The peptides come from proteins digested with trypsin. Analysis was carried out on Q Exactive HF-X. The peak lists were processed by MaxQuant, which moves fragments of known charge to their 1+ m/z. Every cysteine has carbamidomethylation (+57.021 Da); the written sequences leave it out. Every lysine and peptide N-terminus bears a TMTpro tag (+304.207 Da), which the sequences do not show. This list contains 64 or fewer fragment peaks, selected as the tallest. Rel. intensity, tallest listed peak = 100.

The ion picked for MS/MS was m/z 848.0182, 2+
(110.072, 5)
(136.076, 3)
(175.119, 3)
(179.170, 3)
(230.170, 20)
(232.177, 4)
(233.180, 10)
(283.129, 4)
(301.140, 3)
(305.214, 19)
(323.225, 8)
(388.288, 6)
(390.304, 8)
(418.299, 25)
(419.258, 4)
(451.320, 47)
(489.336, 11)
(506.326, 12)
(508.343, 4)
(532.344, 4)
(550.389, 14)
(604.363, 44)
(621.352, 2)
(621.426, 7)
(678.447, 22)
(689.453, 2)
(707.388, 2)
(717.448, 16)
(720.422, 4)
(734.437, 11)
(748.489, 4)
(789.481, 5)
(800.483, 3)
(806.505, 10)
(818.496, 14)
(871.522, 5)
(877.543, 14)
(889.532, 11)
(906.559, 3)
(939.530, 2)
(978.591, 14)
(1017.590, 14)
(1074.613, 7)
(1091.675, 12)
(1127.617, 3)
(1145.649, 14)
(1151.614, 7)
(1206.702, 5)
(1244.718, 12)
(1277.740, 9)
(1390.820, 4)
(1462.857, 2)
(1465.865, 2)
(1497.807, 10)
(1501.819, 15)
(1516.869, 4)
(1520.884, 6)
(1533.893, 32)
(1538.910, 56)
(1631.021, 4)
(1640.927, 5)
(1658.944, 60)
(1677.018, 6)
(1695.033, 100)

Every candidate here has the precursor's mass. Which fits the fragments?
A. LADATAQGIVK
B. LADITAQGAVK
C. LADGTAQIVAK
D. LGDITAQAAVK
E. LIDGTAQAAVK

LADITAQGAVK, choice B. Matched b and y ions by option: 10 for A, 20 for B, 10 for C, 8 for D and 8 for E.

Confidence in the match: secure
Marked peaks:
y1: 451.320
y2: 550.389
y3: 621.426
y4: 678.447
y5: 806.505
y6: 877.543
y7: 978.591
y8: 1091.675
y9: 1206.702
y10: 1277.740
b1: 418.299
b2: 489.336
b3: 604.363
b4: 717.448
b5: 818.496
b6: 889.532
b7: 1017.590
b8: 1074.613
b9: 1145.649
b10: 1244.718
y5-NH3: 789.481
b5-H2O: 800.483
b6-H2O: 871.522
a1: 390.304
a4: 689.453
prec: 1695.033
tag ion: 305.214